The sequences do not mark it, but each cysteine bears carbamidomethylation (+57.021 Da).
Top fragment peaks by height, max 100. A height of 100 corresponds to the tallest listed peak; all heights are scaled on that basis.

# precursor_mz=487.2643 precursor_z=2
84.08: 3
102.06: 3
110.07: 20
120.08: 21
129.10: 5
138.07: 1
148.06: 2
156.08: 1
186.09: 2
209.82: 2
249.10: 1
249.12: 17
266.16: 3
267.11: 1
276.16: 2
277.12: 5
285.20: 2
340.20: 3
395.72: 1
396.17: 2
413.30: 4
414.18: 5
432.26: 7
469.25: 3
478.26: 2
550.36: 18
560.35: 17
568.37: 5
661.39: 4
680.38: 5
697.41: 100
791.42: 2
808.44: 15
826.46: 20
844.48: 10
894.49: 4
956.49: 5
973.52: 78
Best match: FEHKRKE
Certainty: firm
Molecular formula: C43H68N14O12; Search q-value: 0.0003; Taxon: Homo sapiens; Observed mass: 972.514 Da; Residues whose order the peaks leave open: F1-E2
Ions assigned:
  148.06 y1
  276.16 y2
  432.26 y3
  560.35 y4
  697.41 y5
  277.12 b2
  414.18 b3
  680.38 y5-17
  340.20 y5-18^2
  808.44 y6-18
  396.17 b3-18
  249.12 a2
  478.26 p-18^2
  973.52 p
  249.10 EH-18 internal
  267.11 EH internal
  285.20 KR internal
  413.30 KRK internal
  550.36 HKRK internal
  84.08 immonium K-17
  102.06 immonium E
  110.07 immonium H
  120.08 immonium F

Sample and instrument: The origin of the sample is Homo sapiens. Protease: Glu-C. Instrument used: Q Exactive. Where isotope peaks gave a fragment's charge, it was converted to its singly charged m/z.